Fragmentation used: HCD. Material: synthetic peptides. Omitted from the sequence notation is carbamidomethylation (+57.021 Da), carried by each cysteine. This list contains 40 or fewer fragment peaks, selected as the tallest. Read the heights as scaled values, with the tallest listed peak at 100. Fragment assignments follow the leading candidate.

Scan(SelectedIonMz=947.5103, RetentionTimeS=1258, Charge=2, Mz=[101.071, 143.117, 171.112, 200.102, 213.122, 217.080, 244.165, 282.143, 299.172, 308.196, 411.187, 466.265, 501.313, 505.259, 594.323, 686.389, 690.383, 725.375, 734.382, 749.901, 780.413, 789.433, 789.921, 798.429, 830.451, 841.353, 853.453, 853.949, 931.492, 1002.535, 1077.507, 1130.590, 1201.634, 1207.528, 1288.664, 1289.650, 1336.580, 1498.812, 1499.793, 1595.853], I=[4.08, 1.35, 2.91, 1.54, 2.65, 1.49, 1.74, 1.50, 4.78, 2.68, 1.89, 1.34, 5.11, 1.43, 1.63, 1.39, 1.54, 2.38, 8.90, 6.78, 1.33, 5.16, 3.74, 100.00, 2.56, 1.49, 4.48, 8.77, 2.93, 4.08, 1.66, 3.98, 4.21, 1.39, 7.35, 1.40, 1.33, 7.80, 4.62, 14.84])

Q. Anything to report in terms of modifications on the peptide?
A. No, nothing to report.

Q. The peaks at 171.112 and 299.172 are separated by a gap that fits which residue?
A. They sit 128.060 apart, and that matches glutamine (Q) (residue mass 128.059).

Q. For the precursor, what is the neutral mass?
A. 1893.006 Da [(m/z − 1.00728) × 2].

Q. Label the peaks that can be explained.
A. y4 501.313; y6 686.389; y8 830.451; y9 931.492; y10 1002.535; y11 1130.590; y12 1201.634; y13 1288.664; y15 1498.812; y15²⁺ 749.901; y16 1595.853; y16²⁺ 798.429; b2 171.112; b3 299.172; y16-H2O²⁺ 789.433; y16-NH3²⁺ 789.921; y17-H2O²⁺ 853.453; y17-NH3²⁺ 853.949; b3-NH3 282.143; a2 143.117; internal AQ 200.102; internal PPL 308.196; internal PPLSA 466.265; internal PPLSAQ 594.323; imm(Q) 101.071

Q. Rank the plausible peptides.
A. VAQPPLSAQATGSGQPTRK, probability 0.99

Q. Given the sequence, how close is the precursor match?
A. Calculated m/z: 947.5107; error: -0.4 ppm.

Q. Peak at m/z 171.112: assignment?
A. m/z 171.112 corresponds to b2, i.e. the first 2 residues (VA), charge 1+.